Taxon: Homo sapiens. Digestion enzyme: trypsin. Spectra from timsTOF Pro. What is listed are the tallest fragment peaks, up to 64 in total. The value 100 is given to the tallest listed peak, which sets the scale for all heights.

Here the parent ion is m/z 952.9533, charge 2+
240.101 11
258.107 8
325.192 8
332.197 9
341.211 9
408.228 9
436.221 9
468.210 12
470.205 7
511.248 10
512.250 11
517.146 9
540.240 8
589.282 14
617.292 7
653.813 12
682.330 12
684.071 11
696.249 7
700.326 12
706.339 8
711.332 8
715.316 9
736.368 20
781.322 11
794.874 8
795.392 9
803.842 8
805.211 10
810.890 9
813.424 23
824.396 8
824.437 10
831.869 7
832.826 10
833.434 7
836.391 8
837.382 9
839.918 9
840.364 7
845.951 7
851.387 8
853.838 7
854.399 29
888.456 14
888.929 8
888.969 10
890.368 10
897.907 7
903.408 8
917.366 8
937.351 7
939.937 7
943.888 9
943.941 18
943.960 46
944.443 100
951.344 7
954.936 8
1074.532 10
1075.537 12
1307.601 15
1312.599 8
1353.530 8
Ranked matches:
- EQLDIHDSLGSQAYSNK: very likely
PTMs: none
Molecular formula: C80H125N23O31
Calculated monoisotopic mass: 1903.8912 Da
Error: +0.5 ppm
Explained intensity: 35%
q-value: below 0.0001
Species: Homo sapiens
Measured neutral mass: 1903.892 Da
Stretches of unproven order: E1-Q2, L3-I5, S8-L9, G10-A13, Y14-K17
Peak labels:
b2-H2O	240.101
b2	258.107
b4-H2O	468.210
y4	511.248
b11-H2O++	589.282
y12++	653.813
b6	736.368
y15++	824.396
y8-H2O	836.391
y8-NH3	837.382
b7	851.387
y8	854.399
prec-H2O++	943.941
prec-NH3++	944.443